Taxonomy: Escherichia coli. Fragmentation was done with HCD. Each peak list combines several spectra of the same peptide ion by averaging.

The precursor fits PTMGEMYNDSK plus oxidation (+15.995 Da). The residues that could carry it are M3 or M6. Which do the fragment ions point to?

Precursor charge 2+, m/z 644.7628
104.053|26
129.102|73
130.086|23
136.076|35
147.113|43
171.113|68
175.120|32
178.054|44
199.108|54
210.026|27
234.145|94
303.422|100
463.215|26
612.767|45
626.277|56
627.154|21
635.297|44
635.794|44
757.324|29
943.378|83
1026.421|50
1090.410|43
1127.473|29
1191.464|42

Looking at y6 at 757.324 and y8 at 943.378, the match is with M3, not with M6. The modification resides on M3; written in full, PTM(+15.99)GEMYNDSK.

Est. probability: 99%
Fragment matches: 234.145: y2 | 943.378: y8 | 129.102: y1-H2O | 171.113: a2 | 626.277: y5 | 199.108: b2 | 1026.421: y9-CH4SO | 612.767: p-CH4SO²⁺ | 147.113: y1 | 1090.410: y9 | 1191.464: y10 | 136.076: immonium Y | 757.324: y6 | 1127.473: y10-CH4SO | 463.215: y4 | 104.053: immonium M | 130.086: y1-NH3